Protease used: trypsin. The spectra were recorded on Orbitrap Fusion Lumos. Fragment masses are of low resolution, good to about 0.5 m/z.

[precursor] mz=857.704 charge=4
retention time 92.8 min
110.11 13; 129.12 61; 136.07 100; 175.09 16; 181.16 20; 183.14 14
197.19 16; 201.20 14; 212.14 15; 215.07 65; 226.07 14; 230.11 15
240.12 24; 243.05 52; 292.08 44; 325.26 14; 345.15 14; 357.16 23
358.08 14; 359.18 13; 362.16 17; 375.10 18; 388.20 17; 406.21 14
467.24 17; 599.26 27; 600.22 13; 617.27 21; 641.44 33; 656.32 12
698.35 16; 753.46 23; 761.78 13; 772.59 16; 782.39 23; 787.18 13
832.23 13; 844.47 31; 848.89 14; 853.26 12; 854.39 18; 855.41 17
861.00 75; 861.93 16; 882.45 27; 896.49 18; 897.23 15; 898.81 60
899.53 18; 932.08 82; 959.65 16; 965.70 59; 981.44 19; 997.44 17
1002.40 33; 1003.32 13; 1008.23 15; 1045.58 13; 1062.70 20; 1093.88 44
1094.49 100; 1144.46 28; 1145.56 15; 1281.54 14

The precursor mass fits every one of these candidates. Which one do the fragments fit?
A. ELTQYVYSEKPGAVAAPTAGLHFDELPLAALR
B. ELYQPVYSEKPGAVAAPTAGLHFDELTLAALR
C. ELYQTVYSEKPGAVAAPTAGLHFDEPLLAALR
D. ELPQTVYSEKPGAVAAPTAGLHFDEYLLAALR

Which one? C, ELYQTVYSEKPGAVAAPTAGLHFDEPLLAALR. Matched ions (b and y): 23 for A, 12 for B, 27 for C and 5 for D.

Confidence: secure, 99%
Marked peaks: 110.11 is H immonium; 136.07 is Y immonium; 175.09 is y1; 215.07 is a2; 243.05 is b2; 388.20 is b3-H2O; 406.21 is b3; 617.27 is b5-H2O; 641.44 is y11^2; 656.32 is y6; 698.35 is b12^2 or y12^2; 753.46 is y7; 772.59 is y23^3; 844.47 is y25^3; 853.26 is precursor-H2O^4; 854.39 is b16^2; 861.00 is y16^2; 882.45 is y8; 896.49 is y17^2; 897.23 is b7; 898.81 is y26^3; 932.08 is y18^2 or y27^3; 965.70 is y28^3; 981.44 is y19^2; 997.44 is y9; 1045.58 is y21^2; 1062.70 is y30^3; 1094.49 is y22^2; 1144.46 is y10; 1145.56 is y10 M+1; 1281.54 is y11